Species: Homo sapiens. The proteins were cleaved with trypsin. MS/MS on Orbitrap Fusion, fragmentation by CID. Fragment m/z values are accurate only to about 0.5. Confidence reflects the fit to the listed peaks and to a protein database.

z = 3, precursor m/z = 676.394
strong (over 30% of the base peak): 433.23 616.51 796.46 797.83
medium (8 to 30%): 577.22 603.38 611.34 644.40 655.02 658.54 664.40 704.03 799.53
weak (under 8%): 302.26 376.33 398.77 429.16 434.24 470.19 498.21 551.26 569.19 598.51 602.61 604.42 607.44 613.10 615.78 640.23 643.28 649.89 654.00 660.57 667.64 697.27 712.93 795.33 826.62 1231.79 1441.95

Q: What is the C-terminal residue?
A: Lysine, i.e. K.

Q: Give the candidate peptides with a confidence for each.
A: [TMT6plex]-NPQAGVPPFSSLK[Acetyl]GK[TMT6plex]
Chance of being right: 0.99

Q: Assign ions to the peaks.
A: y3 2+ 302.26, y1 376.33, y2 433.23, y2 M+1 434.24, b3-H2O 551.26, y3 603.38, y3 M+1 604.42, y9-H2O 2+ 607.44, b10 2+ 613.10, y9 2+ 616.51, b4 640.23, b5 697.27, b12-H2O 2+ 704.03, b12 2+ 712.93, b6 796.46, b13 2+ 797.83, b14 2+ 826.62, y9 1231.79

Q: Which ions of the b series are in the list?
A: b4, b5, b6, b10, b12, b13 and b14.

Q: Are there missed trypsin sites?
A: Zero.

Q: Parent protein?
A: B-cell CLL/lymphoma 9-like protein (BCL9L, Q86UU0), residues 96 to 110.